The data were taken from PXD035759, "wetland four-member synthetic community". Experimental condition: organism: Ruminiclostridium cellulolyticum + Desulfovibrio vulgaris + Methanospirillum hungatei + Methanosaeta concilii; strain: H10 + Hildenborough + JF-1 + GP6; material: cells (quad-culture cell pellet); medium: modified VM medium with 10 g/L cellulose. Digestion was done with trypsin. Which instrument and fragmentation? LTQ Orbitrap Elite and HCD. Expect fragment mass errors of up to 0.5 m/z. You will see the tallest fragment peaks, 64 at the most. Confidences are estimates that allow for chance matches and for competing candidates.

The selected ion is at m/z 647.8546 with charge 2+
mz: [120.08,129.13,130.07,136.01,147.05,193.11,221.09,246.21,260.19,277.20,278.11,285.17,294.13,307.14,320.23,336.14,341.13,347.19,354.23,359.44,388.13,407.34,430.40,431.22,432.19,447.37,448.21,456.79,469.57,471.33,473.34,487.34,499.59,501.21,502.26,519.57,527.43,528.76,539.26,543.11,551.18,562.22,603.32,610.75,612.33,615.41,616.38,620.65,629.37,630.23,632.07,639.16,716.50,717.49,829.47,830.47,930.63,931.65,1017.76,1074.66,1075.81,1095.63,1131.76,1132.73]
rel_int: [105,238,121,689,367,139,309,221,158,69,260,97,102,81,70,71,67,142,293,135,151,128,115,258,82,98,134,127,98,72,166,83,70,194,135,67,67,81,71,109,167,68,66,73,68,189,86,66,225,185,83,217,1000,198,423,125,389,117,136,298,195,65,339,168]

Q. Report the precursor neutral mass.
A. (m/z − 1.00728) × 2 = 1293.695 Da.

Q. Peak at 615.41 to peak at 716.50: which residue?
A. They sit 101.09 apart, and that matches threonine (T) (residue mass 101.05).

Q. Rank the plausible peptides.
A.
- YGGSTITQQLVK	very high, 99%

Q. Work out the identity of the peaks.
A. 129.13 [y1-H2O] | 147.05 [y1] | 193.11 [a2] | 221.09 [b2] | 246.21 [y2] | 260.19 [b3-H2O] | 278.11 [b3] | 347.19 [b4-H2O] | 448.21 [b5-H2O] | 487.34 [y4] | 615.41 [y5] | 616.38 [y5 iso1] | 639.16 [precursor-H2O^2] | 716.50 [y6] | 717.49 [y6 iso1] | 829.47 [y7] | 830.47 [y7 iso1] | 930.63 [y8] | 931.65 [y8 iso1] | 1017.76 [y9] | 1074.66 [y10] | 1075.81 [y10 iso1] | 1131.76 [y11] | 1132.73 [y11 iso1]

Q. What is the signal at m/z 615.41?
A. m/z 615.41 corresponds to y5, i.e. the last 5 residues (QQLVK), charge 1+.